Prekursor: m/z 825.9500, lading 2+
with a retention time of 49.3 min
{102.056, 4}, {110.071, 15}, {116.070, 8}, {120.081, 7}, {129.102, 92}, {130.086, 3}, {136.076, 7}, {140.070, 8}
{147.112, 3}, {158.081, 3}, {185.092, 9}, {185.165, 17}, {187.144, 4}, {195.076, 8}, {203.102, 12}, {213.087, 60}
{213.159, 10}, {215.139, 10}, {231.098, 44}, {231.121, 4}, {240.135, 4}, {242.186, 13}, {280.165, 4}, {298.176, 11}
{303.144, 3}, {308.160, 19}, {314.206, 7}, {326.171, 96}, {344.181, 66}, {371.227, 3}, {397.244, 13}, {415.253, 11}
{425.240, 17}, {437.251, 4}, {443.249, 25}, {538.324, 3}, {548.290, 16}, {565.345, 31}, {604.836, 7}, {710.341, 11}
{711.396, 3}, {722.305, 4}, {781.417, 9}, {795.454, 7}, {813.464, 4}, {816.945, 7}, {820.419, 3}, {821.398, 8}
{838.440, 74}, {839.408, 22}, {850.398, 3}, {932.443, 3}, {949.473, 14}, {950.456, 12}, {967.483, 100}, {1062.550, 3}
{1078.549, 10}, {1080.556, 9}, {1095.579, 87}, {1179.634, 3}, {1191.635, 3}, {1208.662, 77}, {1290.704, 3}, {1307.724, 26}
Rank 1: ETIVLKEGSEYRVK
Posterior probability: 90%
Formula: C73H123N19O24 | Monoisotopic mass: 1649.8988 Da | Mass error: -8.1 ppm | Intensity explained: 84% | Bonds covered: 9 of 13 | From protein: Rho GDP-dissociation inhibitor 2 (ARHGDIB, P52566) | Residues: 97-110 | Measured neutral mass: 1649.885 Da | Residues whose order the peaks leave open: E1-T2, S9-E10, Y11-V13
Peak labels:
{102.056, 4} a_1, {110.071, 15} ?, {116.070, 8} ?, {120.081, 7} ?, {129.102, 92} y_1-H2O, {130.086, 3} y_1-NH3, {136.076, 7} immonium Y, {140.070, 8} ?
{147.112, 3} y_1, {158.081, 3} ?, {185.092, 9} ?, {185.165, 17} internal IV-CO, {187.144, 4} internal TI-CO, {195.076, 8} ?, {203.102, 12} a_2, {213.087, 60} b_2-H2O
{213.159, 10} internal IV, {215.139, 10} internal TI, {231.098, 44} b_2, {231.121, 4} ?, {240.135, 4} ?, {242.186, 13} internal LK, {280.165, 4} ?, {298.176, 11} ?
{303.144, 3} ?, {308.160, 19} ?, {314.206, 7} internal TIV, {326.171, 96} b_3-H2O, {344.181, 66} b_3, {371.227, 3} internal LKE, {397.244, 13} ?, {415.253, 11} a_4
{425.240, 17} b_4-H2O, {437.251, 4} ?, {443.249, 25} b_4, {538.324, 3} b_5-H2O, {548.290, 16} y_9^2+, {565.345, 31} y_4, {604.836, 7} y_10^2+, {710.341, 11} ?
{711.396, 3} ?, {722.305, 4} ?, {781.417, 9} y_6, {795.454, 7} b_7-H2O, {813.464, 4} b_7, {816.945, 7} prec-H2O^2+, {820.419, 3} ?, {821.398, 8} ?
{838.440, 74} y_7, {839.408, 22} ?, {850.398, 3} ?, {932.443, 3} ?, {949.473, 14} y_8-H2O, {950.456, 12} y_8-NH3, {967.483, 100} y_8, {1062.550, 3} ?
{1078.549, 10} y_9-NH3, {1080.556, 9} ?, {1095.579, 87} y_9, {1179.634, 3} ?, {1191.635, 3} y_10-NH3, {1208.662, 77} y_10, {1290.704, 3} y_11-NH3, {1307.724, 26} y_11

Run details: The analysed material came from Homo sapiens. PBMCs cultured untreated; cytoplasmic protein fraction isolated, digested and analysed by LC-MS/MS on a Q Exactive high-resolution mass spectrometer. Experimental condition: material: peripheral blood mononuclear cells; treatment: untreated control; extract: cytoplasmic proteins; method: LC-MS/MS, Q Exactive. Protease used: trypsin. Fragmentation | HCD.